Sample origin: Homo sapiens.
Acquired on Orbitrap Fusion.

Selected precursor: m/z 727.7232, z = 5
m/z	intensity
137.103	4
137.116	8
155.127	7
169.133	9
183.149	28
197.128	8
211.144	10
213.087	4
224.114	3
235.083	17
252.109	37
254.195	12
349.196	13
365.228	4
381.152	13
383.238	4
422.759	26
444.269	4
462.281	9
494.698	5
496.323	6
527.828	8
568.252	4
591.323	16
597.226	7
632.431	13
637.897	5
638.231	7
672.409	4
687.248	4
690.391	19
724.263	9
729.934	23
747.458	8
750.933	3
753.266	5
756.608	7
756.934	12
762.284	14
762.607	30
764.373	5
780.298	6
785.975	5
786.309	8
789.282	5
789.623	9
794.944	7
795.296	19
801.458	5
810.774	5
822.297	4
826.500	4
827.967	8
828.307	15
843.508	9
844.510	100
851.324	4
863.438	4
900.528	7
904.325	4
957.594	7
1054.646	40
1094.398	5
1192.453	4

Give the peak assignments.
y1-H2O at 137.116, y1 at 155.127, internal PV-CO at 169.133, internal PL-CO at 183.149, internal PV at 197.128, internal PL at 211.144, internal PD at 213.087, a2 at 224.114, b2-NH3 at 235.083, b2 at 252.109, y2 at 254.195, internal PDK(+8.01) at 349.196, y3-H2O at 365.228, b3 at 381.152, y3 at 383.238, y7^2 at 422.759, internal LPDK(+8.01) at 462.281, b10-H3PO4^2 at 494.698, y4 at 496.323, y9^2 at 527.828, internal PDK(+8.01)IE at 591.323, b5 at 597.226, y5 at 632.431, b13-H3PO4^2 at 638.231, internal PLPDK(+8.01)I at 672.409, internal PDK(+8.01)IEV at 690.391, y6 at 747.458, b15-H3PO4^2 at 753.266, b8-H3PO4 at 780.298, b22^3 at 794.944, b16-H3PO4^2 at 810.774, y7-H2O at 826.500, b23^3 at 827.967, b23^3+i at 828.307, y7 at 844.510, b9-H3PO4 at 851.324, y8 at 957.594, y9 at 1054.646, b21-H3PO4^2 at 1094.398, b23-H3PO4^2 at 1192.453

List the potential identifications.
NHETDGGS(+79.97)AHGDDDDDGPHFEPVVPLPDK(+8.01)IEVK(+8.01)
Probability correct: 95%
Also possible: NHET(+79.97)DGGSAHGDDDDDGPHFEPVVPLPDK(+8.01)IEVK(+8.01) 5%

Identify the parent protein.
E3 SUMO-protein ligase RanBP2 (RANBP2, P49792), residues 1153 to 1185.

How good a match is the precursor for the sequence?
The error is -2.0 ppm relative to the theoretical m/z of 727.7246.

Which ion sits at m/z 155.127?
The ion y1 accounts for m/z 155.127: the last residue (K), charge 1+.

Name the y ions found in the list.
y1, y2, y3, y4, y5, y6, y7, y8 and y9.